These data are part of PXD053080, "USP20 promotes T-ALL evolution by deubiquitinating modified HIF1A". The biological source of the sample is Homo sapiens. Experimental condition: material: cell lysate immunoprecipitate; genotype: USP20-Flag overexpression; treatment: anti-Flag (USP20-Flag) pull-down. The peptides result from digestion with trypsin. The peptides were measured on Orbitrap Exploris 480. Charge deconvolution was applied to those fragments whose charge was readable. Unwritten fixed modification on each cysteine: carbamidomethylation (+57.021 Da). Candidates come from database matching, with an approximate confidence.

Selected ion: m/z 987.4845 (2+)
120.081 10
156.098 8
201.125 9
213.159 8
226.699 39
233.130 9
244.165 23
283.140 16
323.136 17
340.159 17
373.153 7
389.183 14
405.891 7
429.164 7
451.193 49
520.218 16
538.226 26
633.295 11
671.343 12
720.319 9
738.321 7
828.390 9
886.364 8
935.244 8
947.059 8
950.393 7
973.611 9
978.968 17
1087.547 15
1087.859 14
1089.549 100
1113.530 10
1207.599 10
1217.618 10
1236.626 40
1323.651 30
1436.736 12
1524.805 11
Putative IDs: {"[-17.0265]-QGPGQSLSFPENYQTLPK": 0.90}
PTMs: cyclisation to pyroglutamate on the N-terminus; Precursor mass error: +0.7 ppm; Protein match: Pleckstrin homology domain-containing family A member 7 (PLEKHA7, Q6IQ23); Order not fixed by the main ion series: Q1-G4, P10-L16, P17-K18
Identified fragments: Imm-F = 120.081 | int. SL = 201.125 | y2 = 244.165 | int. PGQ = 283.140 | b4 = 323.136 | int. GPGQ = 340.159 | b5 = 451.193 | b6-H2O = 520.218 | b6 = 538.226 | b7-H2O = 633.295 | b8-H2O = 720.319 | precursor-NH3++ = 978.968 | y9 = 1089.549 | y10 = 1236.626 | y11 = 1323.651 | y12 = 1436.736